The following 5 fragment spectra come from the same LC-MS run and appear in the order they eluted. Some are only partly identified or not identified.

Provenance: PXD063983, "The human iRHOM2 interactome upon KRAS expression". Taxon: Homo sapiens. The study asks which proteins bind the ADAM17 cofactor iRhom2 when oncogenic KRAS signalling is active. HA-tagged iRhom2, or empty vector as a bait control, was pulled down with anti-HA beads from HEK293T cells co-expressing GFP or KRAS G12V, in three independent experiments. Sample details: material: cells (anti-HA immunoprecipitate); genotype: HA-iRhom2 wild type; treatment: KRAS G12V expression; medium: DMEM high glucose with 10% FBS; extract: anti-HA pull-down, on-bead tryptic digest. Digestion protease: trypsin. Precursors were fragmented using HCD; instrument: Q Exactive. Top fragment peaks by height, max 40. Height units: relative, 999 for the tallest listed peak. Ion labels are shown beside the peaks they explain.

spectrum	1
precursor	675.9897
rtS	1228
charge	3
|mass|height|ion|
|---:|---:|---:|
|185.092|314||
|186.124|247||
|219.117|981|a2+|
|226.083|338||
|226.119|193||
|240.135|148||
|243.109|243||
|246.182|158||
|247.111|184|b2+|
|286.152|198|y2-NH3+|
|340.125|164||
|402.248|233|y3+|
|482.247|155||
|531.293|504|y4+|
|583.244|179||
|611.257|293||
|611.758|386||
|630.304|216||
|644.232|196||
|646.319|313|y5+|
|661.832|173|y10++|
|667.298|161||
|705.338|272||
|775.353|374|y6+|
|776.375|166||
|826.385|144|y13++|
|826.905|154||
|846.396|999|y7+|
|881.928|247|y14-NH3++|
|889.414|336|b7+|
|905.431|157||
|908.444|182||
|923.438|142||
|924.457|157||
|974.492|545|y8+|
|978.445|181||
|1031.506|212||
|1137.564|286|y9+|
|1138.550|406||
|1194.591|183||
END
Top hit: M[Oxidation]VQEAEK[Carbamidomethyl]YKAEDEVQR 65%; M[Oxidation]VQEAEKYK[Carbamidomethyl]AEDEVQR 5%; something else 30%
Observed mass: 2024.947 Da

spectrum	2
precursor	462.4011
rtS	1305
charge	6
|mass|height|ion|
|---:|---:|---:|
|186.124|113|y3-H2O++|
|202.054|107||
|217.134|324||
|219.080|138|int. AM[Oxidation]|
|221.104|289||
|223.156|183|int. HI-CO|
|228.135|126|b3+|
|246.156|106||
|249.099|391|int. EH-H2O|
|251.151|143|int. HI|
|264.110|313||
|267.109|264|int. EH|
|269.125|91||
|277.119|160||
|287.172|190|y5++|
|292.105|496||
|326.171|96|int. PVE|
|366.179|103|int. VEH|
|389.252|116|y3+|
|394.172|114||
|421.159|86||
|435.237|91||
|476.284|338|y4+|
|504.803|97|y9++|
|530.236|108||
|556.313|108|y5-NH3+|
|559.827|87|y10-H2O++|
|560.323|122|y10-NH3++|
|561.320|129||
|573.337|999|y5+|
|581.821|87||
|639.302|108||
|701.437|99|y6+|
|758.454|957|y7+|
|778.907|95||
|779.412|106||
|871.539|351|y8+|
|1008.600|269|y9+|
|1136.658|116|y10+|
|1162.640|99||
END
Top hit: GVAM[Oxidation]NPVEHP[Oxidation]FGGGNHQHIGKPSTIR 10%; GVAM[Oxidation]NP[Oxidation]VEHPFGGGNHQHIGKPSTIR 10%; GVAM[Oxidation]NPVEHPFGGGNH[Oxidation]QHIGKPSTIR 10%; GVAM[Oxidation]NPVEH[Oxidation]PFGGGNHQHIGKPSTIR 10%; something else 60%
Observed mass: 2768.363 Da

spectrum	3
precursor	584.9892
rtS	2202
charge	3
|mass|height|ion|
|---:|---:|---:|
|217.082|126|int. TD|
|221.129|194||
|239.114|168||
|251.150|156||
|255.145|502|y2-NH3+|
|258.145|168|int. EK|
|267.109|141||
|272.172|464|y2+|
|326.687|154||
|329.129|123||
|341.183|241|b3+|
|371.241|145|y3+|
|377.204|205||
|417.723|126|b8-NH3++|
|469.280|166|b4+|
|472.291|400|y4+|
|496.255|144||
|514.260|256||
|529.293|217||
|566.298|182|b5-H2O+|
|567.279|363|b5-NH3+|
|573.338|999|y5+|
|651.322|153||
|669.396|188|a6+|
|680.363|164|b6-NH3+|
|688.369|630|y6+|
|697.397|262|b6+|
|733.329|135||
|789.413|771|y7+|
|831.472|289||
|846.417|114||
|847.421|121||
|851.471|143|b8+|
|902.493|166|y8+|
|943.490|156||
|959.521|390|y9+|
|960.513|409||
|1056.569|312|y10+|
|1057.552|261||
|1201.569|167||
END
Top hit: [Delta:H(2)C(2)]-KGEKDIPGLTDTTVPR 85%; something else 15%
Mass error: +2.3 ppm; Bond coverage: 11 of 15; Source protein: Small ribosomal subunit protein eS6 (RPS6, P62753); Observed mass: 1751.946 Da

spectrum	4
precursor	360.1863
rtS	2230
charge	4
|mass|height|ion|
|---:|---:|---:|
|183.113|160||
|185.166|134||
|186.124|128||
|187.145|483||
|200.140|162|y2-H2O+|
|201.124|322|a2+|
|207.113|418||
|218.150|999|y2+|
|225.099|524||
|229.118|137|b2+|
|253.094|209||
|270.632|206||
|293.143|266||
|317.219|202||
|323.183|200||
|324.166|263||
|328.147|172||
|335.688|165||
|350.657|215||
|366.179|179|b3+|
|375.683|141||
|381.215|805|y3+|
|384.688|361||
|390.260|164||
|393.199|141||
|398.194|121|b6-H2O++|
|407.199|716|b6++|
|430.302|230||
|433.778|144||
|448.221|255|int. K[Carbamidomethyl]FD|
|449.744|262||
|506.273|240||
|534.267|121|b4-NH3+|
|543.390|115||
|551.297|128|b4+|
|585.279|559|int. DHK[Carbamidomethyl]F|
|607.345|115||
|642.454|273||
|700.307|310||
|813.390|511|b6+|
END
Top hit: LDHK[Carbamidomethyl]FDLMYAK 45%; [Carbamidomethyl]-LDHKFDLMYAK 15%; LDHKFD[Carbamidomethyl]LMYAK 10%; LDH[Carbamidomethyl]KFDLMYAK 5%; something else 25%
Observed mass: 1436.716 Da

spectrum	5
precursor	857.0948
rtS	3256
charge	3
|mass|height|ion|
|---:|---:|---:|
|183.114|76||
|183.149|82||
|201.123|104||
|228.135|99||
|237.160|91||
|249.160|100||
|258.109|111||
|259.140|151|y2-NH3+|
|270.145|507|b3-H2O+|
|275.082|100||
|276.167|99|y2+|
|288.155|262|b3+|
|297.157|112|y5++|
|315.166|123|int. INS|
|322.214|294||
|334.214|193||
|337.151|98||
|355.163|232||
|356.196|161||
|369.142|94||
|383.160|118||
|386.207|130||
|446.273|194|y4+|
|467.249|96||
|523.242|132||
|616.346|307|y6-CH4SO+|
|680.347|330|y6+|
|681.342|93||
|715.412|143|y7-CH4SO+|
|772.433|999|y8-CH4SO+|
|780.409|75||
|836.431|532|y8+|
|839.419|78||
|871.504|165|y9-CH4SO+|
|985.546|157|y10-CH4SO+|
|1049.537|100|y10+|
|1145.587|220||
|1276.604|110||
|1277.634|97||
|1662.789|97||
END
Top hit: SSIINSLKQEQMC[Carbamidomethyl]NVGVSM[Oxidation]GLTR with an M+1 precursor 85%; something else 15%
Formula: C104H182N32O37S3; Bond coverage: 7 of 22; Source protein: Guanine nucleotide-binding protein-like 3 (GNL3, Q9BVP2); Observed mass: 2568.263 Da (M+1 peak)